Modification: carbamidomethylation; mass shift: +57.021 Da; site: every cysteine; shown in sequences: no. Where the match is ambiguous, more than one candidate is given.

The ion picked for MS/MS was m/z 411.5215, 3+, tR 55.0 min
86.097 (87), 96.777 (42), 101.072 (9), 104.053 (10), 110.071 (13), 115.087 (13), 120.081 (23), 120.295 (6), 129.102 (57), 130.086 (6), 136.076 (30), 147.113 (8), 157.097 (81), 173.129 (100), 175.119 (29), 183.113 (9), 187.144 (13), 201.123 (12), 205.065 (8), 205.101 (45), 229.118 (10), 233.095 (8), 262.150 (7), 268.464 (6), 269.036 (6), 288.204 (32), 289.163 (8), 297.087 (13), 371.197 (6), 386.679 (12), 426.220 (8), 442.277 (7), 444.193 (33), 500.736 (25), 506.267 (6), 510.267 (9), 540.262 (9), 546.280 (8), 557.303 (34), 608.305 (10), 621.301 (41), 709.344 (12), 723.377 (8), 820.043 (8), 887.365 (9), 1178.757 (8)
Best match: TMLDTMNHGGR
Match confidence: secure, 99%
Modifications: none | Error: -0.9 ppm | Explained intensity: 30% | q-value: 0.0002 | Protein: L-threonine 3-dehydrogenase (tdh, Q8XEJ1) | Protein positions: 248-258 | Organism: Escherichia coli | Observed mass: 1231.543 Da
Peak assignments: Imm-L/I (86.097) | Imm-M (104.053) | Imm-H (110.071) | y1 (175.119) | a2 (205.101) | b2 (233.095) | y3 (289.163) | y7^2 (386.679) | y4 (426.220) | y8^2 (444.193) | y9^2 (500.736) | y5 (540.262)

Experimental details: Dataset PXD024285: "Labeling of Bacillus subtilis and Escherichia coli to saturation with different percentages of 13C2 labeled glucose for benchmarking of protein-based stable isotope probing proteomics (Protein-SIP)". Species listed for the study: Escherichia coli and Bacillus subtilis subsp. subtilis 6051-HGW. Sample details: strain: K12; material: cells; medium: M9 minimal medium with glucose; treatment: glucose-2-13C labeling; dose: 0% 13C2 glucose (natural abundance). Enzyme used for proteolysis: trypsin. Instrument: Q Exactive Plus, HCD.